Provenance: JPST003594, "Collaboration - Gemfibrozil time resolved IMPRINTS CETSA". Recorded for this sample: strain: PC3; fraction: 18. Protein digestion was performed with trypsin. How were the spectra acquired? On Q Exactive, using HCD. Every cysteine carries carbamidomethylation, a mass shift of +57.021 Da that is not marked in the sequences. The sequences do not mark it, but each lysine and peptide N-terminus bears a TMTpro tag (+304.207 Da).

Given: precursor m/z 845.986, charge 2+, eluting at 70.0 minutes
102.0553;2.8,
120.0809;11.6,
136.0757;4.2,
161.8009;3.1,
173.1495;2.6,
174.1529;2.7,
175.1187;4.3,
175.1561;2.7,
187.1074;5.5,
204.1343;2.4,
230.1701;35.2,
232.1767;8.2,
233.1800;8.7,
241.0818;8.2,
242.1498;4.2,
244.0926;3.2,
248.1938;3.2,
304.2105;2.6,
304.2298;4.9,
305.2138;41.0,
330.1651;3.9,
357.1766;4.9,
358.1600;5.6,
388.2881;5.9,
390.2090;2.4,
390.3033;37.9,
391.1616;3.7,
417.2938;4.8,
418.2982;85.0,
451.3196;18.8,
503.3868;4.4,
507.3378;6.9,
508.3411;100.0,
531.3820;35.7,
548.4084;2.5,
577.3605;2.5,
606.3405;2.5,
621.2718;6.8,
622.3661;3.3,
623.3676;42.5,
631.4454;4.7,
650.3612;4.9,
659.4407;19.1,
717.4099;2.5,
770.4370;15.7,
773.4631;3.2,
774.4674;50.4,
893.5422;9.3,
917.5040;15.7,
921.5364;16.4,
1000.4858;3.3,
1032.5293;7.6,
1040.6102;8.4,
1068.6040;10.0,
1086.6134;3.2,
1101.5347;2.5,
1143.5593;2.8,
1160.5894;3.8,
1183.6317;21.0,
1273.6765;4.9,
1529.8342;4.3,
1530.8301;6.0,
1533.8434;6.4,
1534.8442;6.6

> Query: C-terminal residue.
K, that is, lysine.

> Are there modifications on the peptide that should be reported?
Yes - deamidation on N7.

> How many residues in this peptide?
Number of residues: 9.

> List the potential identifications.
LLQDFFN(+0.98)GK
Assignment confidence: 0.99

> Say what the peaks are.
120.0809 = imm(F) | 242.1498 = int(LQ) | 244.0926 = int(QD) | 305.2138 = whole tag | 357.1766 = int(LQD) | 390.3033 = a1+ | 391.1616 = int(QDF) | 418.2982 = b1+ | 451.3196 = y1+ | 503.3868 = a2+ | 508.3411 = y2+ | 531.3820 = b2+ | 606.3405 = y3-NH3+ | 623.3676 = y3+ | 631.4454 = a3+ | 659.4407 = b3+ | 770.4370 = y4+ | 774.4674 = b4+ | 893.5422 = a5+ | 917.5040 = y5+ | 921.5364 = b5+ | 1032.5293 = y6+ | 1040.6102 = a6+ | 1068.6040 = b6+ | 1143.5593 = y7-NH3+ | 1160.5894 = y7+ | 1183.6317 = b7+ | 1273.6765 = y8+

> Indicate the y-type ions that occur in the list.
y1, y2, y3, y4, y5, y6, y7 and y8.

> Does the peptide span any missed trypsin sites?
Missed sites: 0.

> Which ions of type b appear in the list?
b1, b2, b3, b4, b5, b6 and b7.

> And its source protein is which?
Heat shock-related 70 kDa protein 2 (HSPA2, P54652), residues 352 to 360 (shared; other genes: 2).